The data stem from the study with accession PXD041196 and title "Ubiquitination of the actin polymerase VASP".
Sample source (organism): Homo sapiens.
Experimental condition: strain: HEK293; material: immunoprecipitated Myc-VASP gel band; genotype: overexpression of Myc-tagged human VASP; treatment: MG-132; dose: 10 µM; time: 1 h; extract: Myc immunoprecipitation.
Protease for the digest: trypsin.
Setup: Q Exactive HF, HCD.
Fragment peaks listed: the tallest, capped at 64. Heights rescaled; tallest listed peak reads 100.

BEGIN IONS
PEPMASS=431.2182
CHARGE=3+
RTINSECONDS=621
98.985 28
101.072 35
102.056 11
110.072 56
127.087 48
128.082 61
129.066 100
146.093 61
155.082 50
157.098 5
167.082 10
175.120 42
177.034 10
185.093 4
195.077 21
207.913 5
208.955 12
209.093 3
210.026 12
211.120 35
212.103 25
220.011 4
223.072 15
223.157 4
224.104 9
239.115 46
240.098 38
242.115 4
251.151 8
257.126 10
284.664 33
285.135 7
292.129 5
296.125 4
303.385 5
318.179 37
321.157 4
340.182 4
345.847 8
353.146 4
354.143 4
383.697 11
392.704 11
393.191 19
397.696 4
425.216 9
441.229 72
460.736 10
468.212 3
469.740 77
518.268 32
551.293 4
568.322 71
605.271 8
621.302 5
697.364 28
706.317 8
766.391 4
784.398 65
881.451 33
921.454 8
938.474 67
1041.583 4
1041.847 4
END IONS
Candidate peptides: {"QQPGPSEHIE[+14.0157]R": "90%"}
Mods: methylation on E10
Formula: C54H86N18O19
Calculated mass: 1290.6317 Da
Error: +0.9 ppm
Bonds covered: 8 of 10
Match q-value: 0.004
From protein: Vasodilator-stimulated phosphoprotein (VASP, P50552)
Residues: 144-154
Taxon: Homo sapiens
Annotation:
  469.740 y8^2
  441.229 y7^2
  568.322 y4
  938.474 y8
  784.398 y6
  110.072 imm. H
  155.082 internal PG
  127.087 internal PG-CO
  239.115 b2-H2O
  175.120 y1
  240.098 b2-NH3
  318.179 y2
  101.072 a1
  881.451 y7
  284.664 y4^2
  518.268 y9^2
  697.364 y5
  393.191 b4-H2O
  392.704 y6^2
  383.697 y6-H2O^2
  102.056 imm. E
  257.126 b2
  460.736 y8-H2O^2
  167.082 internal PS-H2O
  425.216 precursor-H2O^3
  224.104 internal GPS-H2O
  251.151 internal HI
  921.454 y8-NH3
  345.847 y9^3
  706.317 b7-H2O
  605.271 internal PGPSEH
  157.098 internal PS-CO
  223.157 internal HI-CO
  340.182 y5-H2O^2
  551.293 y4-NH3
  185.093 internal PS
  354.143 internal SEH
  766.391 y6-H2O
  242.115 internal GPS
  468.212 internal PGPSE